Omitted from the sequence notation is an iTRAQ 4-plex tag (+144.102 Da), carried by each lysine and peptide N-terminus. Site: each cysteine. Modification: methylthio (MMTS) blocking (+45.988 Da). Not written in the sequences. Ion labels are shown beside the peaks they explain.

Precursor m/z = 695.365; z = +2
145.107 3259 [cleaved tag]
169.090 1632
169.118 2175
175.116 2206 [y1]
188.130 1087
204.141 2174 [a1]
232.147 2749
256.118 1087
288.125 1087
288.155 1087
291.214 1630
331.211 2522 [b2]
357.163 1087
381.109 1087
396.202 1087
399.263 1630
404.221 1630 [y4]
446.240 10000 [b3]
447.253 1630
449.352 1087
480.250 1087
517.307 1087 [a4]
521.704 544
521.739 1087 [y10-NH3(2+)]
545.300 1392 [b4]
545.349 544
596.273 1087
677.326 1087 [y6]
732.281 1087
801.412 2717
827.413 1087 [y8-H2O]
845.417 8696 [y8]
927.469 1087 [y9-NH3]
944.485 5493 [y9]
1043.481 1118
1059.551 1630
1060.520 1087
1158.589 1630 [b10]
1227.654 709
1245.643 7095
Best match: SVDVPASWTAGR [99%]
Chemical formula: C58[13C]3H96N17[15N]O19
Monoisotopic mass: 1388.7170 Da
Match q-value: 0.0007
Source protein: Thaumatin (COLO4_26902, A0A1R3HTK6)
Protein's organism: Corchorus olitorius
Observed mass: 1388.715 Da

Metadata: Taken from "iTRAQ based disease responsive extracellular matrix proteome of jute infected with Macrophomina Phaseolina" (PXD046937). Source organism: Corchorus olitorius. Proteins were cut into peptides with trypsin. Data acquired on TripleTOF 6600.